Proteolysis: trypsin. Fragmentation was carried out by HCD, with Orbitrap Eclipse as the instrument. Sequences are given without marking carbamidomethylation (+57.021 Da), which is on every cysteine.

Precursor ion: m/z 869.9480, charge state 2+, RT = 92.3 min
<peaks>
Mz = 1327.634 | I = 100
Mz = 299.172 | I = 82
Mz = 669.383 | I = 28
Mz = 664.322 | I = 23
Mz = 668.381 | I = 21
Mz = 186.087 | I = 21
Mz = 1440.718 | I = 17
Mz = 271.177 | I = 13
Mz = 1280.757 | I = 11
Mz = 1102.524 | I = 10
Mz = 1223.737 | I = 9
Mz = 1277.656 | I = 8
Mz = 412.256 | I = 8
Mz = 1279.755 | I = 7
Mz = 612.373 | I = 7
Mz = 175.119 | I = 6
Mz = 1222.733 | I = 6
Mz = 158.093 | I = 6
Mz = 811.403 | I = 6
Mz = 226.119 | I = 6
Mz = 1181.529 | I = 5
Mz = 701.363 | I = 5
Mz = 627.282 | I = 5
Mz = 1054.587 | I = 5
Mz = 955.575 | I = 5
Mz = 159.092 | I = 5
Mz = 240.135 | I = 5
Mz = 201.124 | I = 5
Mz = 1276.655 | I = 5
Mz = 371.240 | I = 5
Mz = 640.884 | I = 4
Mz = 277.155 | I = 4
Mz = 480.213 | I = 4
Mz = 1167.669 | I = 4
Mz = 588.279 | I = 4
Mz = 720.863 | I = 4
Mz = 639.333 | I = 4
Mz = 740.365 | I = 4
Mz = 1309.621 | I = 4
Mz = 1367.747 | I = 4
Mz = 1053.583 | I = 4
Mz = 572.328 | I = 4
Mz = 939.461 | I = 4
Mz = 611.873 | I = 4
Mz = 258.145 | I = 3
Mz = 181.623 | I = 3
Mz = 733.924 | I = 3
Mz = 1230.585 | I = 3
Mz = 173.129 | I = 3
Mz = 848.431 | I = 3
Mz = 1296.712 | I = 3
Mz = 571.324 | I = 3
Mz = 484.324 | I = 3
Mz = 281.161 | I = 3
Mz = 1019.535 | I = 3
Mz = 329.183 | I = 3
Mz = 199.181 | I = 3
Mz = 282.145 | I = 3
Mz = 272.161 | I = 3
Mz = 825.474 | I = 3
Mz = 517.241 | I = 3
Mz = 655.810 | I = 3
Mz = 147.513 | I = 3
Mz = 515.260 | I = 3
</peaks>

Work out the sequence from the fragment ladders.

A neutral mass of 1737.881 Da follows from the precursor at m/z 869.9480 with charge 2+.

y-ion ladder, read starting at the C-terminus, from H2O plus a proton (19.018):
y 480.213: +461.195 = unidentified residues
y 627.282: +147.069 = F
y 740.365: +113.083 = L/I
y 811.403: +71.038 = A
y 939.461: +128.058 = Q
y 1102.524: +163.063 = Y
y 1230.585: +128.061 = Q
y 1327.634: +97.049 = P
y 1440.718: +113.084 = L/I
Delta mass, final y ion to intact peptide (MH+): 298.17 = unidentified residues

Stepping through the b ions from the N-terminus, beginning from a proton (1.007):
b2 186.087: +185.080 = maybe A + N, or G + Q; order not shown
b3 299.172: +113.085 = L/I
b4 412.256: +113.084 = L/I

From these steps alone: <185.080>LLPQYQALF<461.195>. L is written for L/I.

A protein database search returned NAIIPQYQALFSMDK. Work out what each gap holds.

Gap 185.080 -> NA (185.080)
Gap 461.195 -> SMDK (461.194)
Whole peptide: calculated 1737.876 Da, measured 1737.881.

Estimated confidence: 99%
Marked peaks: y11 1327.634, b3 299.172, y11^2+ 664.322, b2 186.087, y12 1440.718, a3 271.177, y9 1102.524, b4 412.256, a2 158.093, y7 811.403, int(PQ) 226.119, int(PQYQAL) 701.363, y5 627.282, y4 480.213, int(PQYQA) 588.279, y12^2+ 720.863, y6 740.365, y11-H2O 1309.621, y8 939.461, y10 1230.585, b3-H2O 281.161, b3-NH3 282.145, int(PQYQ) 517.241, y11-NH3^2+ 655.810
Likely also present: SLAWGPGLQATAVLPVR/2 at m/z 868.50, with y1 175.119, b2 201.124, b3 272.161, y3 371.240, y4 484.324, b5 515.260